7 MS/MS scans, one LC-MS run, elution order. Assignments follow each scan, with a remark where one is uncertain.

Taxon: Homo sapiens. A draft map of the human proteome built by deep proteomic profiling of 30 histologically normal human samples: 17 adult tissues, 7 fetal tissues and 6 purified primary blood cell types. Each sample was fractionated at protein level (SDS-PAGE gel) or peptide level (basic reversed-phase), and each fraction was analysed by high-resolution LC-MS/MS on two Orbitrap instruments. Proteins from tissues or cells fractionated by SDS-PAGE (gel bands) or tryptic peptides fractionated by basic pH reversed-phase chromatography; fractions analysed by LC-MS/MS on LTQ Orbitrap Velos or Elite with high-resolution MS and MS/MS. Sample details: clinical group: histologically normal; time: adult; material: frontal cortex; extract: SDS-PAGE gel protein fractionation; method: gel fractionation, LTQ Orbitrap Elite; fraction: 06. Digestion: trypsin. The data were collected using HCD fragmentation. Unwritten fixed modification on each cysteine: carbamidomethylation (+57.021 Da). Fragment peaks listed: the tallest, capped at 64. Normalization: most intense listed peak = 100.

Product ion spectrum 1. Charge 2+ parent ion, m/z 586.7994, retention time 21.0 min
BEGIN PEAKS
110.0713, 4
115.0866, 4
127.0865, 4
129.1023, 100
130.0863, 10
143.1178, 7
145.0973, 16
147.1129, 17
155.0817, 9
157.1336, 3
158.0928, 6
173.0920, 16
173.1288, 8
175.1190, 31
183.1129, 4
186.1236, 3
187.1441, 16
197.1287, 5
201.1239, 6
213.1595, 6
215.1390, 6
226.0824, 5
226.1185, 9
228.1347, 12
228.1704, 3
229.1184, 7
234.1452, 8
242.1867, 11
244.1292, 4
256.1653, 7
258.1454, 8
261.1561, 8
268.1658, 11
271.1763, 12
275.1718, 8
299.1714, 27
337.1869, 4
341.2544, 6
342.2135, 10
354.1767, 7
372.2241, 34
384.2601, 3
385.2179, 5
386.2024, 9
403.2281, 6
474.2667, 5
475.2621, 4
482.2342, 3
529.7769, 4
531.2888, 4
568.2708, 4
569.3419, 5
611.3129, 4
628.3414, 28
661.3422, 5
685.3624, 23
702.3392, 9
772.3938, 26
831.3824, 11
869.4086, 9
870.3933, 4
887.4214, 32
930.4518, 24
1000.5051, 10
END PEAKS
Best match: ATLN(deam)SGPGAQQK, 99%
Mass error: +0.8 ppm; Source protein: CAP-Gly domain-containing linker protein 2 (CLIP2, Q9UDT6); Species: Homo sapiens; Stretches of unproven order: A1-T2
Annotation:
BEGIN PEAKS
110.0713, 4 "none"
115.0866, 4 "none"
127.0865, 4 "none"
129.1023, 100 "y1-H2O"
130.0863, 10 "y1-NH3"
143.1178, 7 "none"
145.0973, 16 "a2"
147.1129, 17 "y1"
155.0817, 9 "b2-H2O"
157.1336, 3 "none"
158.0928, 6 "none"
173.0920, 16 "b2"
173.1288, 8 "none"
175.1190, 31 "none"
183.1129, 4 "none"
186.1236, 3 "none"
187.1441, 16 "none"
197.1287, 5 "none"
201.1239, 6 "none"
213.1595, 6 "none"
215.1390, 6 "none"
226.0824, 5 "none"
226.1185, 9 "internal PGA"
228.1347, 12 "none"
228.1704, 3 "none"
229.1184, 7 "none"
234.1452, 8 "none"
242.1867, 11 "none"
244.1292, 4 "none"
256.1653, 7 "none"
258.1454, 8 "y2-NH3"
261.1561, 8 "none"
268.1658, 11 "b3-H2O"
271.1763, 12 "none"
275.1718, 8 "y2"
299.1714, 27 "none"
337.1869, 4 "none"
341.2544, 6 "none"
342.2135, 10 "none"
354.1767, 7 "internal PGAQ"
372.2241, 34 "none"
384.2601, 3 "none"
385.2179, 5 "y3-H2O"
386.2024, 9 "y3-NH3"
403.2281, 6 "y3"
474.2667, 5 "y4"
475.2621, 4 "none"
482.2342, 3 "internal PGAQQ"
529.7769, 4 "none"
531.2888, 4 "y5"
568.2708, 4 "none"
569.3419, 5 "none"
611.3129, 4 "y6-NH3"
628.3414, 28 "y6"
661.3422, 5 "none"
685.3624, 23 "y7"
702.3392, 9 "none"
772.3938, 26 "y8"
831.3824, 11 "none"
869.4086, 9 "y9-H2O"
870.3933, 4 "y9-NH3"
887.4214, 32 "y9"
930.4518, 24 "none"
1000.5051, 10 "y10"
END PEAKS

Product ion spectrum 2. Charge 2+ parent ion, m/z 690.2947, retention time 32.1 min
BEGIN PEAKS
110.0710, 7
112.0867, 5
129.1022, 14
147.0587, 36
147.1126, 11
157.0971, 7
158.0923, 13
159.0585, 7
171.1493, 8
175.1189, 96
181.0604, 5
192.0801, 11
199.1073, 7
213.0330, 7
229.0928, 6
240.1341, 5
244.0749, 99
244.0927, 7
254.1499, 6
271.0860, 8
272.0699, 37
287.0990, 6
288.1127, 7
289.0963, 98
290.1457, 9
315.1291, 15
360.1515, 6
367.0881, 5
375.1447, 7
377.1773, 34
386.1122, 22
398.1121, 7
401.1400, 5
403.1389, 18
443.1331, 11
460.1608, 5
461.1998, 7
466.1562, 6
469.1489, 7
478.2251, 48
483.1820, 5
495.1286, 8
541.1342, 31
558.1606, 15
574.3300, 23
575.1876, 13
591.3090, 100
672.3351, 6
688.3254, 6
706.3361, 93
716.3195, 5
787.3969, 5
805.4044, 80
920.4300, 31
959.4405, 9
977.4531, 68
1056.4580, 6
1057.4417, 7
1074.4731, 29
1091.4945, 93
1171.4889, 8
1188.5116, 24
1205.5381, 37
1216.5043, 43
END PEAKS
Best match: (carb)-MNNGDVDLTSDR, 99%
Mass error: -2.5 ppm; Source protein: Contactin-1 (CNTN1, Q12860); Species: Homo sapiens; Stretches of unproven order: none
Annotation:
BEGIN PEAKS
110.0710, 7 "none"
112.0867, 5 "imm R-NH3"
129.1022, 14 "none"
147.0587, 36 "a1"
147.1126, 11 "none"
157.0971, 7 "none"
158.0923, 13 "y1-NH3"
159.0585, 7 "none"
171.1493, 8 "none"
175.1189, 96 "y1"
181.0604, 5 "none"
192.0801, 11 "none"
199.1073, 7 "none"
213.0330, 7 "none"
229.0928, 6 "internal NN"
240.1341, 5 "none"
244.0749, 99 "none"
244.0927, 7 "none"
254.1499, 6 "none"
271.0860, 8 "b2-H2O"
272.0699, 37 "b2-NH3"
287.0990, 6 "internal NGD"
288.1127, 7 "none"
289.0963, 98 "b2"
290.1457, 9 "y2"
315.1291, 15 "none"
360.1515, 6 "y3-NH3"
367.0881, 5 "none"
375.1447, 7 "a3"
377.1773, 34 "y3"
386.1122, 22 "b3-NH3"
398.1121, 7 "none"
401.1400, 5 "internal NNGD"
403.1389, 18 "b3"
443.1331, 11 "b4-NH3"
460.1608, 5 "b4"
461.1998, 7 "y4-NH3"
466.1562, 6 "none"
469.1489, 7 "none"
478.2251, 48 "y4"
483.1820, 5 "none"
495.1286, 8 "none"
541.1342, 31 "none"
558.1606, 15 "b5-NH3"
574.3300, 23 "none"
575.1876, 13 "b5"
591.3090, 100 "y5"
672.3351, 6 "none"
688.3254, 6 "y6-H2O"
706.3361, 93 "y6"
716.3195, 5 "none"
787.3969, 5 "y7-H2O"
805.4044, 80 "y7"
920.4300, 31 "y8"
959.4405, 9 "y9-H2O"
977.4531, 68 "y9"
1056.4580, 6 "none"
1057.4417, 7 "none"
1074.4731, 29 "y10-NH3"
1091.4945, 93 "y10"
1171.4889, 8 "none"
1188.5116, 24 "y11-NH3"
1205.5381, 37 "y11"
1216.5043, 43 "none"
END PEAKS

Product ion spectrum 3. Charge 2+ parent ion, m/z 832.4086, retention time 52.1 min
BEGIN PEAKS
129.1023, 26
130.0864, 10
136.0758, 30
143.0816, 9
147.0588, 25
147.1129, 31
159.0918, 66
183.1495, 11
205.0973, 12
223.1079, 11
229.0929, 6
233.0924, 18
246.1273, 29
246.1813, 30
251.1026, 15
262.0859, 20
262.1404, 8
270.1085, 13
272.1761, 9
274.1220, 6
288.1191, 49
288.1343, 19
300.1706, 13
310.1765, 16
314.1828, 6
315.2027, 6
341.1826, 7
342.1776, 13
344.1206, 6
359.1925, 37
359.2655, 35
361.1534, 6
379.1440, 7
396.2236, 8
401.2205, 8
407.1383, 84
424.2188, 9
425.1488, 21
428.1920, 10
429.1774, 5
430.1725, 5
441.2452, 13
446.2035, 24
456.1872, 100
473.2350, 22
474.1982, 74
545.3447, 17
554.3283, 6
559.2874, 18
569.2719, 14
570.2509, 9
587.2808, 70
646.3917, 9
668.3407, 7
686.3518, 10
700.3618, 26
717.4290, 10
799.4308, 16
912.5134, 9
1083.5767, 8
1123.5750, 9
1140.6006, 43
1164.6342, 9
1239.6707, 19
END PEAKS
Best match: (carb)-YSMVGGNLVINNPDK, 99%
Mass error: -0.5 ppm; Source protein: Contactin-1 (CNTN1, Q12860); Species: Homo sapiens; Stretches of unproven order: Y1-M3, G6-N7
Annotation:
BEGIN PEAKS
129.1023, 26 "y1-H2O"
130.0864, 10 "y1-NH3"
136.0758, 30 "imm Y"
143.0816, 9 "none"
147.0588, 25 "none"
147.1129, 31 "y1"
159.0918, 66 "none"
183.1495, 11 "none"
205.0973, 12 "none"
223.1079, 11 "none"
229.0929, 6 "internal GGN"
233.0924, 18 "none"
246.1273, 29 "none"
246.1813, 30 "none"
251.1026, 15 "none"
262.0859, 20 "none"
262.1404, 8 "y2"
270.1085, 13 "none"
272.1761, 9 "none"
274.1220, 6 "none"
288.1191, 49 "none"
288.1343, 19 "none"
300.1706, 13 "none"
310.1765, 16 "none"
314.1828, 6 "none"
315.2027, 6 "none"
341.1826, 7 "y3-H2O"
342.1776, 13 "internal INN"
344.1206, 6 "none"
359.1925, 37 "y3"
359.2655, 35 "none"
361.1534, 6 "none"
379.1440, 7 "none"
396.2236, 8 "none"
401.2205, 8 "none"
407.1383, 84 "b3-H2O"
424.2188, 9 "none"
425.1488, 21 "b3"
428.1920, 10 "none"
429.1774, 5 "none"
430.1725, 5 "none"
441.2452, 13 "internal VINN"
446.2035, 24 "none"
456.1872, 100 "none"
473.2350, 22 "y4"
474.1982, 74 "none"
545.3447, 17 "none"
554.3283, 6 "none"
559.2874, 18 "none"
569.2719, 14 "y5-H2O"
570.2509, 9 "y5-NH3"
587.2808, 70 "y5"
646.3917, 9 "none"
668.3407, 7 "none"
686.3518, 10 "none"
700.3618, 26 "y6"
717.4290, 10 "none"
799.4308, 16 "y7"
912.5134, 9 "y8"
1083.5767, 8 "y10"
1123.5750, 9 "y11-NH3"
1140.6006, 43 "y11"
1164.6342, 9 "none"
1239.6707, 19 "y12"
END PEAKS

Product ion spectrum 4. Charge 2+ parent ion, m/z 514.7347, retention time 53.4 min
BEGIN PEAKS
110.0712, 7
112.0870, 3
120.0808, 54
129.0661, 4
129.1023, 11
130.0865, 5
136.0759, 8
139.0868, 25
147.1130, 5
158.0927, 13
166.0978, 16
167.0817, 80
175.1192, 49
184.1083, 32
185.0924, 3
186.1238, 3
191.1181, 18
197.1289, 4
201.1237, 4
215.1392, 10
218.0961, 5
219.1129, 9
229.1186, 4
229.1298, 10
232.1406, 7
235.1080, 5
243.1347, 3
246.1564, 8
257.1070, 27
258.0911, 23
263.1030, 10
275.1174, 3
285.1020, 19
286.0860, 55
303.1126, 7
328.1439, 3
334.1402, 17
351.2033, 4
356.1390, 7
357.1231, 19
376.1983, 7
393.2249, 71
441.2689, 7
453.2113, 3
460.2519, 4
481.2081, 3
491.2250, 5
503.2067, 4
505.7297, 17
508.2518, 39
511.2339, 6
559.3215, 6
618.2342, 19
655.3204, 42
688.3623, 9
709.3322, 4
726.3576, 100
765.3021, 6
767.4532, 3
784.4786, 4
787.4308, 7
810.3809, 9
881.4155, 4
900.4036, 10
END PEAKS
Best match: (carb)-QMAFDFAR, 99%
Mass error: +0.3 ppm; Source protein: Clathrin coat assembly protein AP180 (SNAP91, O60641); Species: Homo sapiens; Stretches of unproven order: Q1-M2
Annotation:
BEGIN PEAKS
110.0712, 7 "none"
112.0870, 3 "imm R-NH3"
120.0808, 54 "imm F"
129.0661, 4 "none"
129.1023, 11 "none"
130.0865, 5 "none"
136.0759, 8 "none"
139.0868, 25 "none"
147.1130, 5 "none"
158.0927, 13 "y1-NH3"
166.0978, 16 "none"
167.0817, 80 "none"
175.1192, 49 "y1"
184.1083, 32 "none"
185.0924, 3 "none"
186.1238, 3 "none"
191.1181, 18 "internal AF-CO"
197.1289, 4 "none"
201.1237, 4 "none"
215.1392, 10 "none"
218.0961, 5 "none"
219.1129, 9 "internal AF"
229.1186, 4 "none"
229.1298, 10 "y2-NH3"
232.1406, 7 "none"
235.1080, 5 "internal FD-CO"
243.1347, 3 "none"
246.1564, 8 "y2"
257.1070, 27 "none"
258.0911, 23 "none"
263.1030, 10 "internal FD"
275.1174, 3 "a2"
285.1020, 19 "b2-H2O"
286.0860, 55 "b2-NH3"
303.1126, 7 "b2"
328.1439, 3 "none"
334.1402, 17 "internal AFD"
351.2033, 4 "none"
356.1390, 7 "b3-H2O"
357.1231, 19 "b3-NH3"
376.1983, 7 "y3-NH3"
393.2249, 71 "y3"
441.2689, 7 "none"
453.2113, 3 "none"
460.2519, 4 "none"
481.2081, 3 "internal AFDF"
491.2250, 5 "y4-NH3"
503.2067, 4 "b4-H2O"
505.7297, 17 "precursor-H2O^2"
508.2518, 39 "y4"
511.2339, 6 "none"
559.3215, 6 "none"
618.2342, 19 "b5-H2O"
655.3204, 42 "y5"
688.3623, 9 "none"
709.3322, 4 "y6-NH3"
726.3576, 100 "y6"
765.3021, 6 "b6-H2O"
767.4532, 3 "none"
784.4786, 4 "none"
787.4308, 7 "none"
810.3809, 9 "none"
881.4155, 4 "none"
900.4036, 10 "none"
END PEAKS

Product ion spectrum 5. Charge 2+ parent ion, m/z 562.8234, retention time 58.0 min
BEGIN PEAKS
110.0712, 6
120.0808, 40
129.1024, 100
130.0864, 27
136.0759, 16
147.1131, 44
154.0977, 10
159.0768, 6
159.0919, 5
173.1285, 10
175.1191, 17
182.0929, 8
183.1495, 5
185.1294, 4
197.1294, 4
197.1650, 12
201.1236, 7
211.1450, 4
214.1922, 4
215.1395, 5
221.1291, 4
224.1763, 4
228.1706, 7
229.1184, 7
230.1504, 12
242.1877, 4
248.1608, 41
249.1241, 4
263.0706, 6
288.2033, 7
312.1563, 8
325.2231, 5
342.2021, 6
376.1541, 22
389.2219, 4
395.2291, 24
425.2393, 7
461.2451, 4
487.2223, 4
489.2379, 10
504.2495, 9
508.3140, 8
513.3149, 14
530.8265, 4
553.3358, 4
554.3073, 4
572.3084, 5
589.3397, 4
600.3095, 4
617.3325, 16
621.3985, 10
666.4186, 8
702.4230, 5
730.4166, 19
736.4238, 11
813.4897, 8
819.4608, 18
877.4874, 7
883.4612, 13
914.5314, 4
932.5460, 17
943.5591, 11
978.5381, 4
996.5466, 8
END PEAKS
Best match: KLM(ox)DLLFTK, 99%
Mass error: +1.0 ppm; Source protein: Sodium-driven chloride bicarbonate exchanger (SLC4A10, Q6U841); Species: Homo sapiens; Stretches of unproven order: none
Annotation:
BEGIN PEAKS
110.0712, 6 "none"
120.0808, 40 "imm F"
129.1024, 100 "y1-H2O"
130.0864, 27 "y1-NH3"
136.0759, 16 "none"
147.1131, 44 "y1"
154.0977, 10 "none"
159.0768, 6 "none"
159.0919, 5 "none"
173.1285, 10 "none"
175.1191, 17 "none"
182.0929, 8 "none"
183.1495, 5 "none"
185.1294, 4 "none"
197.1294, 4 "none"
197.1650, 12 "none"
201.1236, 7 "internal DL-CO"
211.1450, 4 "none"
214.1922, 4 "a2"
215.1395, 5 "none"
221.1291, 4 "internal FT-CO"
224.1763, 4 "b2-H2O"
228.1706, 7 "none"
229.1184, 7 "internal DL"
230.1504, 12 "y2-H2O"
242.1877, 4 "b2"
248.1608, 41 "y2"
249.1241, 4 "internal FT"
263.0706, 6 "internal M(ox)D"
288.2033, 7 "none"
312.1563, 8 "none"
325.2231, 5 "b3-CH4SO"
342.2021, 6 "internal DLL"
376.1541, 22 "internal LM(ox)D"
389.2219, 4 "b3"
395.2291, 24 "y3"
425.2393, 7 "none"
461.2451, 4 "none"
487.2223, 4 "b4-NH3"
489.2379, 10 "internal LM(ox)DL"
504.2495, 9 "b4"
508.3140, 8 "y4"
513.3149, 14 "none"
530.8265, 4 "precursor-CH4SO^2"
553.3358, 4 "b5-CH4SO"
554.3073, 4 "precursor-NH3^2"
572.3084, 5 "none"
589.3397, 4 "a5"
600.3095, 4 "b5-NH3"
617.3325, 16 "b5"
621.3985, 10 "y5"
666.4186, 8 "b6-CH4SO"
702.4230, 5 "a6"
730.4166, 19 "b6"
736.4238, 11 "y6"
813.4897, 8 "b7-CH4SO"
819.4608, 18 "y7-CH4SO"
877.4874, 7 "b7"
883.4612, 13 "y7"
914.5314, 4 "b8-CH4SO"
932.5460, 17 "y8-CH4SO"
943.5591, 11 "none"
978.5381, 4 "b8"
996.5466, 8 "y8"
END PEAKS

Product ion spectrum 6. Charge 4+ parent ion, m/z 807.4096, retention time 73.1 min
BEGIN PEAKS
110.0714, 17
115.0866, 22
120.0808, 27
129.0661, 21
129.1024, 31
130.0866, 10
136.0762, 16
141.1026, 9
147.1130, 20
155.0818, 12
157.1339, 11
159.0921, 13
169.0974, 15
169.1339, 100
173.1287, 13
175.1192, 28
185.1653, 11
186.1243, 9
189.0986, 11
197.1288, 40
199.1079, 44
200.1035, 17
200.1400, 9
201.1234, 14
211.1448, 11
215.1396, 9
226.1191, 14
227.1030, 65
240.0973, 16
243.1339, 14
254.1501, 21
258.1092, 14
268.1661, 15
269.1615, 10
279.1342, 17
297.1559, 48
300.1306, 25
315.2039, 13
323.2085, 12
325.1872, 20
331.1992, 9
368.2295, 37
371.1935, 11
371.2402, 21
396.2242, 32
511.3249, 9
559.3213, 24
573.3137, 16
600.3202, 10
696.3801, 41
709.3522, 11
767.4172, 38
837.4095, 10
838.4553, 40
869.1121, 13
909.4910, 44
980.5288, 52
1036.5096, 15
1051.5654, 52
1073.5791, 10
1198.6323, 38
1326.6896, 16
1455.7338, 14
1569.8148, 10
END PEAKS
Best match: AGAPVPEPPKEEQQQ(deam)ALEQFAAAAAHSTPVR, 30% / AGAPVPEPPKEEQQ(deam)QALEQFAAAAAHSTPVR, 30% / AGAPVPEPPKEEQ(deam)QQALEQFAAAAAHSTPVR, 30%
Localization is not certain.
Source protein: Band 4.1-like protein 3 (EPB41L3, Q9Y2J2); Species: Homo sapiens
Annotation, taking the likeliest candidate:
BEGIN PEAKS
110.0714, 17 "imm H"
115.0866, 22 "none"
120.0808, 27 "imm F"
129.0661, 21 "b2"
129.1024, 31 "none"
130.0866, 10 "none"
136.0762, 16 "none"
141.1026, 9 "internal AP-CO"
147.1130, 20 "none"
155.0818, 12 "none"
157.1339, 11 "none"
159.0921, 13 "none"
169.0974, 15 "internal AP"
169.1339, 100 "internal PV-CO"
173.1287, 13 "none"
175.1192, 28 "y1"
185.1653, 11 "none"
186.1243, 9 "y3^2"
189.0986, 11 "none"
197.1288, 40 "internal PV"
199.1079, 44 "internal TP"
200.1035, 17 "b3"
200.1400, 9 "none"
201.1234, 14 "none"
211.1448, 11 "none"
215.1396, 9 "internal LE-CO"
226.1191, 14 "internal GAP"
227.1030, 65 "internal PE"
240.0973, 16 "internal EQ-H2O"
243.1339, 14 "internal LE"
254.1501, 21 "none"
258.1092, 14 "internal EQ"
268.1661, 15 "internal APV"
269.1615, 10 "a4"
279.1342, 17 "none"
297.1559, 48 "b4"
300.1306, 25 "none"
315.2039, 13 "none"
323.2085, 12 "internal PPK"
325.1872, 20 "internal GAPV"
331.1992, 9 "none"
368.2295, 37 "a5"
371.1935, 11 "internal LEQ"
371.2402, 21 "y3"
396.2242, 32 "b5"
511.3249, 9 "none"
559.3213, 24 "y5"
573.3137, 16 "none"
600.3202, 10 "none"
696.3801, 41 "y6"
709.3522, 11 "internal PPKEEQ"
767.4172, 38 "y7"
837.4095, 10 "none"
838.4553, 40 "y8"
869.1121, 13 "y24^3"
909.4910, 44 "y9"
980.5288, 52 "y10"
1036.5096, 15 "none"
1051.5654, 52 "y11"
1073.5791, 10 "none"
1198.6323, 38 "y12"
1326.6896, 16 "y13"
1455.7338, 14 "y14"
1569.8148, 10 "none"
END PEAKS

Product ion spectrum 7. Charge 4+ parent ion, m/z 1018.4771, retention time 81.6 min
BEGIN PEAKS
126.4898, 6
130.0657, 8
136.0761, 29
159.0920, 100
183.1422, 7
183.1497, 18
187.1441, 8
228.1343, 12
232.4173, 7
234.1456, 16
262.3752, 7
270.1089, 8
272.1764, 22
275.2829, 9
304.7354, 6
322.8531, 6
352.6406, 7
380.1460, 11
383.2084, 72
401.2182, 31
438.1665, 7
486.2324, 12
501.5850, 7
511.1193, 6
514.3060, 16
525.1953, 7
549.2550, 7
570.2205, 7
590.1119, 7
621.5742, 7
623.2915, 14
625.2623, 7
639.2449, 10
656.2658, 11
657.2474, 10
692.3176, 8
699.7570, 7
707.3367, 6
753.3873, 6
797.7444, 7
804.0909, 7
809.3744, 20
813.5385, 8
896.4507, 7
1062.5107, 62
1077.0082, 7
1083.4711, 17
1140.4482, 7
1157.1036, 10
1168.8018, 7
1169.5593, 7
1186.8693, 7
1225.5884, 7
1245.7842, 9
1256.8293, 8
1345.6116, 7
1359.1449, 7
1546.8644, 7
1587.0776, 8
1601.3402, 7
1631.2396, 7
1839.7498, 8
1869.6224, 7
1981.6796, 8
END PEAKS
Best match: LTWIPGDANNSPITDYVVQ(deam)FEEDQFQPGVWHDHSK, 15% / LTWIPGDANNSPITDYVVQFEEDQFQ(deam)PGVWHDHSK, 15% / LTWIPGDANNSPITDYVVQFEEDQ(deam)FQPGVWHDHSK, 15% / LTWIPGDANN(deam)SPITDYVVQFEEDQFQPGVWHDHSK, 5% / something unlisted, 50%
Localization is not certain.
Annotation, taking the likeliest candidate:
BEGIN PEAKS
126.4898, 6 "none"
130.0657, 8 "none"
136.0761, 29 "imm Y"
159.0920, 100 "imm W"
183.1422, 7 "none"
183.1497, 18 "none"
187.1441, 8 "a2"
228.1343, 12 "none"
232.4173, 7 "none"
234.1456, 16 "y2"
262.3752, 7 "none"
270.1089, 8 "internal PGD"
272.1764, 22 "none"
275.2829, 9 "none"
304.7354, 6 "none"
322.8531, 6 "none"
352.6406, 7 "none"
380.1460, 11 "internal TDY"
383.2084, 72 "b3-H2O"
401.2182, 31 "b3"
438.1665, 7 "none"
486.2324, 12 "y4"
501.5850, 7 "none"
511.1193, 6 "none"
514.3060, 16 "b4"
525.1953, 7 "none"
549.2550, 7 "none"
570.2205, 7 "none"
590.1119, 7 "none"
621.5742, 7 "none"
623.2915, 14 "y5"
625.2623, 7 "none"
639.2449, 10 "none"
656.2658, 11 "none"
657.2474, 10 "none"
692.3176, 8 "internal PGVWHD"
699.7570, 7 "none"
707.3367, 6 "none"
753.3873, 6 "none"
797.7444, 7 "none"
804.0909, 7 "none"
809.3744, 20 "y6"
813.5385, 8 "none"
896.4507, 7 "none"
1062.5107, 62 "y9"
1077.0082, 7 "none"
1083.4711, 17 "none"
1140.4482, 7 "none"
1157.1036, 10 "none"
1168.8018, 7 "none"
1169.5593, 7 "b11"
1186.8693, 7 "none"
1225.5884, 7 "none"
1245.7842, 9 "none"
1256.8293, 8 "none"
1345.6116, 7 "none"
1359.1449, 7 "none"
1546.8644, 7 "none"
1587.0776, 8 "none"
1601.3402, 7 "none"
1631.2396, 7 "none"
1839.7498, 8 "none"
1869.6224, 7 "none"
1981.6796, 8 "none"
END PEAKS